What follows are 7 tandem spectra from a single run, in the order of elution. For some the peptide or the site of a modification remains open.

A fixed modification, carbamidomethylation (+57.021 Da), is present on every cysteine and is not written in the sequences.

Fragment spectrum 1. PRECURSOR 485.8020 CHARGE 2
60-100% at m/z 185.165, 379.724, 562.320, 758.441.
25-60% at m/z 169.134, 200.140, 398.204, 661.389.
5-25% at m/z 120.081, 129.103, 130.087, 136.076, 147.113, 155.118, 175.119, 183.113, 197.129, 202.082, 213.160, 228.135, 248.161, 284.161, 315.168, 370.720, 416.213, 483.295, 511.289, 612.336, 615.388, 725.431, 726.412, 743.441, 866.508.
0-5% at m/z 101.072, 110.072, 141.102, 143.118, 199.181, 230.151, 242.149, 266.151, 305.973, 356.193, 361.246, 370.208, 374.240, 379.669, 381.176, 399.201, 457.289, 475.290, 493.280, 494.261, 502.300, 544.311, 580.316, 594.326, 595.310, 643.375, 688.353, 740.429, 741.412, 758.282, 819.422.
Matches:
  VIPVSNITK: 0.99
Mods: none
Order not shown by the fragments: V1-I2
Identified fragments:
a2 185.17
y7 758.44
y5 562.32
y7^2 379.72
internal PV-CO 169.13
y6 661.39
internal PVSN 398.20
internal PV 197.13
internal PVSNI 511.29
y1 147.11
y1-H2O 129.10
b2 213.16
y2 248.16
y1-NH3 130.09
internal SN 202.08
internal PVS 284.16
internal PVSNIT 612.34
y7-H2O^2 370.72
internal SNIT 416.21
internal SNI 315.17
y7-H2O 740.43
y4 475.29
y7-NH3 741.41
y2-H2O 230.15
internal PVS-H2O 266.15
y5-H2O 544.31
y6-H2O 643.38
y3 361.25
Probable second peptide in the scan: NIQLQNLK (2+, m/z 485.79): b2 228.14, b3 356.19, y3 374.24, y4 502.30, y5 615.39, y6 743.44

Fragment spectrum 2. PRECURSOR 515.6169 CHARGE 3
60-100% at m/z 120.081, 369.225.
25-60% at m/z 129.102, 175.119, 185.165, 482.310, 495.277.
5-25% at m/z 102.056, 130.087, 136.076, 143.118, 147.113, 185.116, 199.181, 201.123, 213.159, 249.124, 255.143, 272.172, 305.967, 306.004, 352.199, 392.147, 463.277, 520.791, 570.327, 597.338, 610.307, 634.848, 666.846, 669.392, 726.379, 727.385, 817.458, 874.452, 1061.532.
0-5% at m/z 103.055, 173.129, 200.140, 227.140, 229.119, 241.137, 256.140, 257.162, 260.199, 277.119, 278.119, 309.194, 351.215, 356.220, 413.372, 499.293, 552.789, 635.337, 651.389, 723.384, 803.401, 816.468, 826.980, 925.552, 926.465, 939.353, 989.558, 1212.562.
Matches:
  VLIDDPSRLEM[+15.9949]LK: 0.95
Mods: oxidation on M11
Taxon: Clostridioides difficile
Order not shown by the fragments: P6-M11
Identified fragments:
a2 185.17
y1-H2O 129.10
y8^2 495.28
y8-CH4SO^2 463.28
y1 147.11
y11^2 666.85
immonium E 102.06
y11-CH4SO^2 634.85
y10^2 610.31
b2 213.16
y1-NH3 130.09
y9-CH4SO^2 520.79
y9^2 552.79
y12^2 723.38
y8 989.56
y2 260.20
y8-CH4SO 925.55
b6-H2O 635.34

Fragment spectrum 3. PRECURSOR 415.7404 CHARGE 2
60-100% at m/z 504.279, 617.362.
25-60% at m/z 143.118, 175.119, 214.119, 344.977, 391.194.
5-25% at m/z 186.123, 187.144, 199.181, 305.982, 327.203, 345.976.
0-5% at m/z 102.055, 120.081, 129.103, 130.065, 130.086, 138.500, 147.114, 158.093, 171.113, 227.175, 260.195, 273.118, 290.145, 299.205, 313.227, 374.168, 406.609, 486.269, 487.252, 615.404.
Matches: not identified

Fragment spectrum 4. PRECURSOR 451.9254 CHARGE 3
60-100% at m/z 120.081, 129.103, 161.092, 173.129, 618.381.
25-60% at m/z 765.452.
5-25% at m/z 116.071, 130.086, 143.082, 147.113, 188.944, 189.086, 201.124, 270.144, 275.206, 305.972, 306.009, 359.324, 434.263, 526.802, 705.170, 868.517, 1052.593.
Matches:
  TSLSSLFTELKK: 0.95
Mods: none
Taxon: Clostridioides difficile
Order not shown by the fragments: T1-S2, S4-L6, T8-L10
Identified fragments:
immonium F 120.08
internal SL-CO 173.13
y1-H2O 129.10
y5 618.38
a2 161.09
y6 765.45
y1-NH3 130.09
y9 1052.59
b2 189.09
internal SL 201.12
y1 147.11
y2 275.21
y9^2 526.80

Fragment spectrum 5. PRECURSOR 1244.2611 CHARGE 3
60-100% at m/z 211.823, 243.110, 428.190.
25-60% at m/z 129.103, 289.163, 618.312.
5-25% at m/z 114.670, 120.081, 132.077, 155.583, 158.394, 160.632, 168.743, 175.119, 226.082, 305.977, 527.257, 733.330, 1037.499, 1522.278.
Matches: not identified

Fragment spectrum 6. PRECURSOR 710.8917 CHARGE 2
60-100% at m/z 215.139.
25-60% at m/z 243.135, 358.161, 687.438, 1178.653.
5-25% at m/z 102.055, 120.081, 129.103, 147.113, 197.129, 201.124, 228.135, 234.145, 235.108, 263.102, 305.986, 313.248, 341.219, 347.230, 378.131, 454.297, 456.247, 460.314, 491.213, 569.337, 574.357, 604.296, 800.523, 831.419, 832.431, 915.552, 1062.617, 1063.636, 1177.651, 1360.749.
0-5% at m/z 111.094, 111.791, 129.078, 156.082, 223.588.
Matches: no reliable match

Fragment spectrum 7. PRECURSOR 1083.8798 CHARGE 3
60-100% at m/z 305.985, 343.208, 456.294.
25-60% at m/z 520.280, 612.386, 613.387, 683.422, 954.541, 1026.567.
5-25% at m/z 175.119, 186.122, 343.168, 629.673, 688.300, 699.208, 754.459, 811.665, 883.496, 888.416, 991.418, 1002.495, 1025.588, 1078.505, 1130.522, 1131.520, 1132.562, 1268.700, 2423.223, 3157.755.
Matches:
  QFGKDDSILEFEQSSATVELAAEAAGVIPAR: 0.90
Mods: none
Taxon: Clostridioides difficile
Order not shown by the fragments: Q1-L20, G26-V27, P29-A30
Identified fragments:
y3 343.21
y4 456.29
y10 954.54
y6 612.39
y7 683.42
y8 754.46
y11 1025.59
y1 175.12
y9 883.50
internal GK 186.12

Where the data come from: The sample comes from Clostridioides difficile 630. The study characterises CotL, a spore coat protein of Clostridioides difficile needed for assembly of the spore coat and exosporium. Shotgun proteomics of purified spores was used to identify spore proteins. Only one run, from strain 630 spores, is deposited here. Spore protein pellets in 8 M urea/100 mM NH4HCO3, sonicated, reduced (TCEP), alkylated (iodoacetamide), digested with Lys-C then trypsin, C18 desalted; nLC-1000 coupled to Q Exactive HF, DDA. Sample details: strain: 630; material: spores; extract: total spore proteins, urea 8 M. The protease used was trypsin. Instrument used: Q Exactive HF. Fragmentation used: HCD.